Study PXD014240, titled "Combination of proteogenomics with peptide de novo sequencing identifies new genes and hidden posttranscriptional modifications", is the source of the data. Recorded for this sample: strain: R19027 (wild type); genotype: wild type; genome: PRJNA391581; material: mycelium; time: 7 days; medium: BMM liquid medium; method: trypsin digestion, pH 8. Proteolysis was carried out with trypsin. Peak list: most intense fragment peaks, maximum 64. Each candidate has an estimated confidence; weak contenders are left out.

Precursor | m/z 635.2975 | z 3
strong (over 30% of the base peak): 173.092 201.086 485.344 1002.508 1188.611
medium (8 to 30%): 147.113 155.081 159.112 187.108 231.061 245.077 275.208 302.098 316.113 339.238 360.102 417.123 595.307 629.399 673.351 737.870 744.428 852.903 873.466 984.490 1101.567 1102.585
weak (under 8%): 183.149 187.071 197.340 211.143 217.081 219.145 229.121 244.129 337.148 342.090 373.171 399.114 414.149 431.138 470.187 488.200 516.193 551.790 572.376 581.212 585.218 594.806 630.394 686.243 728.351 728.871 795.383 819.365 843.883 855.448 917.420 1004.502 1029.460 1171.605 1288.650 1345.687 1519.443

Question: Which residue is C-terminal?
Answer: Lysine (K)

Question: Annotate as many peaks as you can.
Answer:
  147.113 y1 +K
  275.208 y2 +K
  485.344 y4 +PL
  572.376 y5 +S
  629.399 y6 +G
  744.428 y7 +D
  873.466 y8 +E
  1002.508 y9 +E
  1101.567 y10 +V
  1188.611 y11 +S
  594.806 y11 2+
  201.086 b2 +AE
  316.113 b3 +D
  431.138 b4 +D
  855.448 y8-H2O
  984.490 y9-H2O
  843.883 y16-NH3 2+
  173.092 a2
  159.112 int. VS-CO
  183.149 int. PL-CO
  187.071 int. EG
  187.108 int. VS
  211.143 int. PL
  217.081 int. ED-CO
  231.061 int. DD
  244.129 int. GVS
  245.077 int. ED
  302.098 int. DEG
  339.238 int. PLK
  342.090 int. EDD-H2O
  360.102 int. EDD
  373.171 int. EGVS
  417.123 int. DDEG

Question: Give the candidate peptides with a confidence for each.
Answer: AEDDEGVSVEEDGSPLKK
Assignment confidence: firm, 99%
Also possible: none

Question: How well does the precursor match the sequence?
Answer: Against the calculated m/z of 635.2971, the error is +0.6 ppm.

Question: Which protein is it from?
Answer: Alpha-mannosidase (SMACR_00353, A0A8S8ZHH8), residues 1001 to 1018.